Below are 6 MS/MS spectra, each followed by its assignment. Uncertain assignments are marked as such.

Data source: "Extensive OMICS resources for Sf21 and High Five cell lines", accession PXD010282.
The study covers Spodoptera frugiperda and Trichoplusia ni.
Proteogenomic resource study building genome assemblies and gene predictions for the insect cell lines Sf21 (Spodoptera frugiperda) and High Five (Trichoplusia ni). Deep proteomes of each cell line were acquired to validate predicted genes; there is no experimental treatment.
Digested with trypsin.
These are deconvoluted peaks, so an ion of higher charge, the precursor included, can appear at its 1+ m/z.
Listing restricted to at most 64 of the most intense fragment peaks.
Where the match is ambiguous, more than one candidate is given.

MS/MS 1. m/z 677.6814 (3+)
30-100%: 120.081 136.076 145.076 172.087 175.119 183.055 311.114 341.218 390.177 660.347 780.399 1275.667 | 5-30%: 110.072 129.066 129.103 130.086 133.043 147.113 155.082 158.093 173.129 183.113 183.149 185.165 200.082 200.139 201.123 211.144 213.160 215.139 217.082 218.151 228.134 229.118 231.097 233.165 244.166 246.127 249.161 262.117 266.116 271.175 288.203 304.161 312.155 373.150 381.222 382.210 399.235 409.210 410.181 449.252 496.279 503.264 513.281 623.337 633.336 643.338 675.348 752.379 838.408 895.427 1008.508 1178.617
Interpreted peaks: no assignments
ID: none found

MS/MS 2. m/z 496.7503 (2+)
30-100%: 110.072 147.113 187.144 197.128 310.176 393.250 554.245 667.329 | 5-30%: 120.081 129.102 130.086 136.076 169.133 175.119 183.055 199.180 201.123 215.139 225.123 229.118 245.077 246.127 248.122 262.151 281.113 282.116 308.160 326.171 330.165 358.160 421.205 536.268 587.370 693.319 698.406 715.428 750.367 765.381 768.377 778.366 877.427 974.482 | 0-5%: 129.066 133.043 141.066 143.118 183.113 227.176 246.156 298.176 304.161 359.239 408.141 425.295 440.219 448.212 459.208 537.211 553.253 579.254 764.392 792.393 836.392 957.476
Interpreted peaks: no assignments
ID: no peptide assigned

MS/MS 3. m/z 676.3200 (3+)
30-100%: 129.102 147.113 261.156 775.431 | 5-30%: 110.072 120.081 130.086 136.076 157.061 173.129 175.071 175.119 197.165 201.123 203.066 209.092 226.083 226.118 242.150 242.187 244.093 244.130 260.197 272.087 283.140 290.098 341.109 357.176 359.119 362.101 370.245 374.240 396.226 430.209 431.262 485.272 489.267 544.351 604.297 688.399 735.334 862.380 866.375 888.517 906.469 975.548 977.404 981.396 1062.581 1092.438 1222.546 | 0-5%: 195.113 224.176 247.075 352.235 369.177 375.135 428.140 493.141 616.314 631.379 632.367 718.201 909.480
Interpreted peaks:
* 147.113 = y1
* 260.197 = y2
* 374.240 = y3
* 431.262 = y4
* 203.066 = b2
* 290.098 = b3
* 129.102 = y1-H2O
* 130.086 = y1-NH3
* 242.187 = y2-H2O
* 272.087 = b3-H2O
* 175.071 = a2
* 357.176 = internal-LNE
* 120.081 = immonium F
ID: SDSASFRDLNEM(ox)LNGNIK
Probability: 90%
Formula: C83H135N25O32S; Share of listed intensity explained: 38%

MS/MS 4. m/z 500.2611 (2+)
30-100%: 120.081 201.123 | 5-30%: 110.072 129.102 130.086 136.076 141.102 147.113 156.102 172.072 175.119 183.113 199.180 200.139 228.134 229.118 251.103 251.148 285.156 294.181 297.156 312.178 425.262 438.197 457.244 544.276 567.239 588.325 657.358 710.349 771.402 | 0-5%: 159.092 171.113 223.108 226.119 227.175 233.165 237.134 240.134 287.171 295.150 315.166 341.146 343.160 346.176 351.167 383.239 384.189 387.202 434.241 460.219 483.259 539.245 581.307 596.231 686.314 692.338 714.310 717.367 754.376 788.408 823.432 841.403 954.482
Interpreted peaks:
* 147.113 = y1
* 294.181 = y2
* 457.244 = y3
* 544.276 = y4
* 657.358 = y5
* 771.402 = y6
* 229.118 = b2
* 343.160 = b3
* 129.102 = y1-H2O
* 130.086 = y1-NH3
* 754.376 = y6-NH3
* 201.123 = a2
* 315.166 = a3
* 200.139 = internal-IN-CO
* 223.108 = internal-SY-CO
* 228.134 = internal-IN
* 251.103 = internal-SY
* 120.081 = immonium F
* 136.076 = immonium Y
ID: DINLSYFK
Probability: 95%
Formula: C47H70N10O14; Share of listed intensity explained: 57%

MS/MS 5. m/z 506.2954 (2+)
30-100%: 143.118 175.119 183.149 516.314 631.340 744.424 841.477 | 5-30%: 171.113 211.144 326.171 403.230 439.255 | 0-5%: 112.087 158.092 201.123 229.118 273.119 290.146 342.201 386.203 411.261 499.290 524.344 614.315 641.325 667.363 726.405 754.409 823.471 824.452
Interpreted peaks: no assignments
ID: no reliable match

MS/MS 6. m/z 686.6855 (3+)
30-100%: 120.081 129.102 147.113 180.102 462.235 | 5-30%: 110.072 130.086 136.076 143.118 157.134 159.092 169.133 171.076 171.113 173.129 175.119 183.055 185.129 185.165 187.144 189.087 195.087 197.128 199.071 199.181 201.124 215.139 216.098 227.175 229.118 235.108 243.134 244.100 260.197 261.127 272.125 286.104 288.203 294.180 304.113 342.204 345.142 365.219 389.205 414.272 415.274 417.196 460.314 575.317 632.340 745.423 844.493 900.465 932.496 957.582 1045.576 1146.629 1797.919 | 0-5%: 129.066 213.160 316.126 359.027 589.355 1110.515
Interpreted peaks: no assignments
ID: no confident match